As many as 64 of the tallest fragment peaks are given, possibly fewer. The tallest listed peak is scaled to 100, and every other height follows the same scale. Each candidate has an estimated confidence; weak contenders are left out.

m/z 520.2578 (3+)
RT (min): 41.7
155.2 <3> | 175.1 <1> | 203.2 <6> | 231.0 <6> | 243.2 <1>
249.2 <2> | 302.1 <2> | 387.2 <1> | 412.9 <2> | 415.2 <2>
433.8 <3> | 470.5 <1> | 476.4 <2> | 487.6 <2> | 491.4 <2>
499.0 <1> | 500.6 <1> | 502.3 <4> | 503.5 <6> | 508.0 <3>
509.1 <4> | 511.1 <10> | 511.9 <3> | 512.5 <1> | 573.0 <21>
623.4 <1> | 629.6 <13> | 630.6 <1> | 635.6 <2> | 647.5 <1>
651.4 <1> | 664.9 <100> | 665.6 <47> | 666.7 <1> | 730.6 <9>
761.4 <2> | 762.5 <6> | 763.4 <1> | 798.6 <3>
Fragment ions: y11(2+) (664.9); y9(2+) (573.0); y10(2+) (629.6); y12(2+) (730.6); b2 (231.0); a2 (203.2); y7(2+) (433.8); y8(2+) (491.4); b3 (302.1)
Putative peptide: VMALYDYSEKSPR
Reliability: 0.99
Other contenders: nothing close
Modifications: none
Molecular formula: C69H107N17O22S
Share of listed intensity explained: 58%
Backbone bonds with an ion: 6 of 12
Source protein: Spectrin alpha chain (CGI_10025721, K1R401)
Location: 985-997
Species: Magallana gigas
Neutral mass: 1557.752 Da

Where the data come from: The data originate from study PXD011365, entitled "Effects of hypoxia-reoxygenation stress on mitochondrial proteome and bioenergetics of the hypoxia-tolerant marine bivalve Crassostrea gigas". Material from Magallana gigas was analysed. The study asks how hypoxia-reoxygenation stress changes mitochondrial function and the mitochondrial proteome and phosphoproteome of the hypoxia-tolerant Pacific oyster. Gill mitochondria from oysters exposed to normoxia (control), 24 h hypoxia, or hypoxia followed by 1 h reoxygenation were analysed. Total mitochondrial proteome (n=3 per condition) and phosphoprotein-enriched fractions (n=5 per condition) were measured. Recorded for this sample: material: gill mitochondria. Protease for the digest: trypsin. Spectra were acquired by CID fragmentation. The fragment scans are low resolution (about ±0.5 m/z).